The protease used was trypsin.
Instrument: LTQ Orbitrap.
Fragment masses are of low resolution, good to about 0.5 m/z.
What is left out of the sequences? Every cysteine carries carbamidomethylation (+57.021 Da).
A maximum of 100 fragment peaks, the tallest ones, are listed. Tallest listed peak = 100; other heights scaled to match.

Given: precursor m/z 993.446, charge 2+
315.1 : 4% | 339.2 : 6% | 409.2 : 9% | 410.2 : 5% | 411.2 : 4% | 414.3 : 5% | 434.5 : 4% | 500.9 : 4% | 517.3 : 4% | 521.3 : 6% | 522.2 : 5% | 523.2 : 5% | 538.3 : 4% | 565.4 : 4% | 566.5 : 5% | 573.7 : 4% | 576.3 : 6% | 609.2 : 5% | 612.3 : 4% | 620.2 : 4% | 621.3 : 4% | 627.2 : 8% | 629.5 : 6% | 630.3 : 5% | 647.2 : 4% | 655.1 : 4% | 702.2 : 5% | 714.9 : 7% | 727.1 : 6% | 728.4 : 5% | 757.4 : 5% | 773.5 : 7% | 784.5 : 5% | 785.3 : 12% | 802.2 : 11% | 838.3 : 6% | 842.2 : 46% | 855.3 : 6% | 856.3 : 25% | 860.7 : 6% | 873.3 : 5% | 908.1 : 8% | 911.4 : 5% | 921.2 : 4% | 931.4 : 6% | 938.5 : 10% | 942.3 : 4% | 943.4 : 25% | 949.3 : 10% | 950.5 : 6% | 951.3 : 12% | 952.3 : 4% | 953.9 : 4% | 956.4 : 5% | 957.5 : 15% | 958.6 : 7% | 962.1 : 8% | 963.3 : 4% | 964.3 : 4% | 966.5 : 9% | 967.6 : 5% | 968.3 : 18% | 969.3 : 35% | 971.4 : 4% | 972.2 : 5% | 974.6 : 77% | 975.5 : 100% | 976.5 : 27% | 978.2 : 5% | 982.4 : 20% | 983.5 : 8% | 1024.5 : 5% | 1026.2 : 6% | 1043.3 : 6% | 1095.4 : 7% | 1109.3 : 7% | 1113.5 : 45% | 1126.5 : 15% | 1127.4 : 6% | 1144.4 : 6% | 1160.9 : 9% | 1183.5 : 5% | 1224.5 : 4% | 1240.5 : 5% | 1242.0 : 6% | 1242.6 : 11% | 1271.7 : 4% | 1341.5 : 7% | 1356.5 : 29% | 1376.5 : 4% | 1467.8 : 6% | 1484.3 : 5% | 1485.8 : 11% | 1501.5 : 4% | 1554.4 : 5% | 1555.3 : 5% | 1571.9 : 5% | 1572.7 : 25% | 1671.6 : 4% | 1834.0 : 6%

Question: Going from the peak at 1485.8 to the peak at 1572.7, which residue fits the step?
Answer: The gap equals 86.9 and corresponds to serine (S), which has a residue mass of 87.0.

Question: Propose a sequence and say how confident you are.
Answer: GPCVSENEIGTGGTCQWK[Label:13C(6)]
Reliability: high, 99%
Next best: nothing close

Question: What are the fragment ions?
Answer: 315.1 -> b3, 339.2 -> y2, 414.3 -> b4, 609.2 -> y4-H2O, 612.3 -> b6-H2O, 627.2 -> y4, 728.4 -> y5, 785.3 -> y6, 842.2 -> y7, 855.3 -> b8-H2O, 856.3 -> b8-NH3, 873.3 -> b8, 943.4 -> y8, 968.3 -> b9-H2O, 969.3 -> b9-NH3, 982.4 -> y9-H2O, 983.5 -> y9-H2O isotope, 1043.3 -> b10, 1113.5 -> y10, 1126.5 -> b11-H2O, 1144.4 -> b11, 1183.5 -> b12-H2O, 1224.5 -> y11-H2O, 1240.5 -> b13-H2O, 1242.6 -> y11, 1341.5 -> b14-H2O, 1356.5 -> y12, 1485.8 -> y13, 1501.5 -> b15-H2O, 1572.7 -> y14

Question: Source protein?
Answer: Protein transport protein Sec23A (Sec23a, Q01405), residues 430 to 447.

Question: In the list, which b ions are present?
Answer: b3, b4, b8, b10 and b11.